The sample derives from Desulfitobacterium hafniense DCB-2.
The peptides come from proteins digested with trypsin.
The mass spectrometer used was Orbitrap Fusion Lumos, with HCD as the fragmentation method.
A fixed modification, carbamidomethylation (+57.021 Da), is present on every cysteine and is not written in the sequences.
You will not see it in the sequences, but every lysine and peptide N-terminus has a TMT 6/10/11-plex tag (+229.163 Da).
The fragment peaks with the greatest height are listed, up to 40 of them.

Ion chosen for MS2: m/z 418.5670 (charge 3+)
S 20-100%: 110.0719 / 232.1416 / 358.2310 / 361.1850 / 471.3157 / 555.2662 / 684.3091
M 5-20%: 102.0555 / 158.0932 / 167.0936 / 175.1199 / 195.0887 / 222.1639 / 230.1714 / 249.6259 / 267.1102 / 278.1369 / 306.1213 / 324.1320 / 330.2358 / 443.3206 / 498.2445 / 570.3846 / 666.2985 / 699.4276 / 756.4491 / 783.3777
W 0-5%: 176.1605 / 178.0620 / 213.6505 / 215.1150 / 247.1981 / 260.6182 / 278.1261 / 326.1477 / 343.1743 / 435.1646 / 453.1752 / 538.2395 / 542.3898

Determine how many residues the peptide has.
9 residues.

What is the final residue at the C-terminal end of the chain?
R = arginine.

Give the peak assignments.
175.12: y(1), 232.14: y(2), 361.19: y(3), 498.24: y(4), 249.63: y(4)^2+, 555.27: y(5), 278.14: y(5)^2+, 684.31: y(6), 783.38: y(7), 358.23: b(1), 471.32: b(2), 570.38: b(3), 699.43: b(4), 756.45: b(5), 158.09: y(1)-NH3, 215.12: y(2)-NH3, 343.17: y(3)-H2O, 538.24: y(5)-NH3, 666.30: y(6)-H2O, 330.24: a(1), 443.32: a(2), 542.39: a(3), 167.09: int. GH-CO, 195.09: int. GH, 267.11: int. HE, 306.12: int. EGH-H2O, 324.13: int. EGH, 453.18: int. EGHE, 102.06: Imm-E, 110.07: Imm-H, 230.17: cleaved tag

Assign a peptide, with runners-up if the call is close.
* QIVEGHEGR 99%

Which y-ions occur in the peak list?
y1, y2, y3, y4, y5, y6 and y7.

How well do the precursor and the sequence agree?
A theoretical m/z of 418.5648 puts the error at +5.2 ppm.